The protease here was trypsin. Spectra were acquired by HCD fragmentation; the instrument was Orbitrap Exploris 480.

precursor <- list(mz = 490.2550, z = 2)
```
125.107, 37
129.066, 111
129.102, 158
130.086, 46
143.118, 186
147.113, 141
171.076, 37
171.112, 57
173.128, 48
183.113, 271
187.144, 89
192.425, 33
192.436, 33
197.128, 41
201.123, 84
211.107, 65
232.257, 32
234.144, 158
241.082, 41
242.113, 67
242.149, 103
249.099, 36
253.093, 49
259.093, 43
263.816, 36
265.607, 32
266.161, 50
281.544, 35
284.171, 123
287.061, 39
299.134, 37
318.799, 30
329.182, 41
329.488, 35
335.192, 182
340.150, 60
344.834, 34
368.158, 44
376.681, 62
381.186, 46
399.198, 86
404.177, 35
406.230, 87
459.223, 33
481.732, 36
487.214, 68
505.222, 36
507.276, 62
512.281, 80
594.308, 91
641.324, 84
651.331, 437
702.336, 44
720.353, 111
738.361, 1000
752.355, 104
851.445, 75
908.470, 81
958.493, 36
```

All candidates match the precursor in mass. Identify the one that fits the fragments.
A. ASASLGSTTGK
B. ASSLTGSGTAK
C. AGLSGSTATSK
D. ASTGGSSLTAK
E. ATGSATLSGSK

Final answer: C, AGLSGSTATSK. b and y ions matched: 3 for A, 2 for B, 13 for C, 2 for D and 3 for E.

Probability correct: 0.99
Labelled peaks: 129.066 (b2+), 129.102 (y1-H2O+), 130.086 (y1-NH3+), 143.118 (GL-CO internal), 147.113 (y1+), 171.112 (GL internal), 173.128 (LS-CO internal), 183.113 (LS-H2O internal), 201.123 (LS internal), 234.144 (y2+), 242.149 (b3+), 329.182 (b4+), 335.192 (y3+), 406.230 (y4+), 507.276 (y5+), 594.308 (y6+), 651.331 (y7+), 720.353 (y8-H2O+), 738.361 (y8+), 851.445 (y9+), 908.470 (y10+)